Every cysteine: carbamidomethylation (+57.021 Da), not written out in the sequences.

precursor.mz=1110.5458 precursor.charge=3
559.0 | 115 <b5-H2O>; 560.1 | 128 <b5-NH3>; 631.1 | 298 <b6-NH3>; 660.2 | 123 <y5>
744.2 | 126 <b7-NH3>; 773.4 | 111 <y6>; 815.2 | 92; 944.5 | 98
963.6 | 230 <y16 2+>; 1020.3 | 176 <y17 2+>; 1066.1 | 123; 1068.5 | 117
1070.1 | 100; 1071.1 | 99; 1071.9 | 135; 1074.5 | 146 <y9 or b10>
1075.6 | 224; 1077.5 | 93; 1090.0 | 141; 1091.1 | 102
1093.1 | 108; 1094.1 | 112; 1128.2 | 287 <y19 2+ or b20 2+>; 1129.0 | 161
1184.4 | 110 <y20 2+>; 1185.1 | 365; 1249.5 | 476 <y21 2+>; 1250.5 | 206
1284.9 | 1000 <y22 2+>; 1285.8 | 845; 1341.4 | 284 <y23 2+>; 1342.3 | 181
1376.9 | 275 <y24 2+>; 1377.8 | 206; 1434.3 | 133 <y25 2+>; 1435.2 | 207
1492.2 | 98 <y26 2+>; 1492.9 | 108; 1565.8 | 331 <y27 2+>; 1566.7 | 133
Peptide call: QAFDDAIAELDTLNEDSYKDSTLIMQLLR as its M+1 isotope [doubtful, 35%]; else QAFDDAIAELDTLN[Deamidated]EDSYKDSTLIMQLLR [doubtful, 25%]; else Q[Deamidated]AFDDAIAELDTLNEDSYKDSTLIMQLLR [doubtful, 5%]

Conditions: The digesting enzyme was trypsin. The spectra were recorded with CID fragmentation. Fragment m/z values are accurate only to about 0.5.